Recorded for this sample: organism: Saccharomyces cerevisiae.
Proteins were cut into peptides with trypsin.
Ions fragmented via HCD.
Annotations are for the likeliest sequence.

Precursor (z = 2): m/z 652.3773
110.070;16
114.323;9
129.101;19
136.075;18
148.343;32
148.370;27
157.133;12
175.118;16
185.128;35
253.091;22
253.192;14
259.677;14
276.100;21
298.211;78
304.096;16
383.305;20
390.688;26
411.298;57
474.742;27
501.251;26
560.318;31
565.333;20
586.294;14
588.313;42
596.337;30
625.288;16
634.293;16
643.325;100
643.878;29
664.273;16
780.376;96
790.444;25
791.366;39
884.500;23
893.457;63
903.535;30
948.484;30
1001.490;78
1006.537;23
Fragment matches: y5 at 586.29, y6 +G at 643.33, y7 +H at 780.38, y7(2+) at 390.69, y8 +L at 893.46, y9 +L at 1006.54, y10(2+) +L at 560.32, b2 +LA at 185.13, b3 +L at 298.21, b4 +L at 411.30, y1-18 at 129.10, a2 at 157.13, immonium H at 110.07
Matches:
1) LALLLHGSQSHK (confidence 99%)
Mods: none
Molecular formula: C58H98N18O16
Theoretical neutral mass: 1302.7408 Da
Precursor error: -0.6 ppm
Explained intensity: 46%
Backbone bonds with an ion: 6 of 11
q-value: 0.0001